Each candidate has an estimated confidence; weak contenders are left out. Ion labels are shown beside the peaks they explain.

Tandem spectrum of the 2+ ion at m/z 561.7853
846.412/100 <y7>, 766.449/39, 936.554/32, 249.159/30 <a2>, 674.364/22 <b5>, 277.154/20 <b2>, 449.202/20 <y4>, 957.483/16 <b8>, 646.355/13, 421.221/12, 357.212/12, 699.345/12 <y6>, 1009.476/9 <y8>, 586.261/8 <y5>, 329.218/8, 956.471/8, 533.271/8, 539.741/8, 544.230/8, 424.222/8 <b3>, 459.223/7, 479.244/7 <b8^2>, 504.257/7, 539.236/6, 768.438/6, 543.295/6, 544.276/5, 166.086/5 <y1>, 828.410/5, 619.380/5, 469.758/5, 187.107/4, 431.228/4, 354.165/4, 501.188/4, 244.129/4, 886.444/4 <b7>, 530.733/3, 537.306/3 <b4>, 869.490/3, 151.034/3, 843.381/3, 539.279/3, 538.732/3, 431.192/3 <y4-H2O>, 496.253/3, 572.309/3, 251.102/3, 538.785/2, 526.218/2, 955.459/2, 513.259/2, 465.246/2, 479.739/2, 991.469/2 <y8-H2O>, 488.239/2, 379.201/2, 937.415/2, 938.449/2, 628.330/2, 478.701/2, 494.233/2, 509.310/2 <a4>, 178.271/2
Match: IYFLHPDAF [near certain]
Modifications: none | Calculated monoisotopic mass: 1121.5546 Da | Mass error: +1.3 ppm | Cleavages seen: 7 of 8 | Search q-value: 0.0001 | Protein's organism: Homo sapiens | Neutral mass: 1121.556 Da | Order not shown by the fragments: P6-D7

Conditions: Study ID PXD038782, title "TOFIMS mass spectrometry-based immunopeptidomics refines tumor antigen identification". Sample source (organism): Homo sapiens. Protease treatment was omitted before the peptides were measured. How were the ions fragmented? By CID.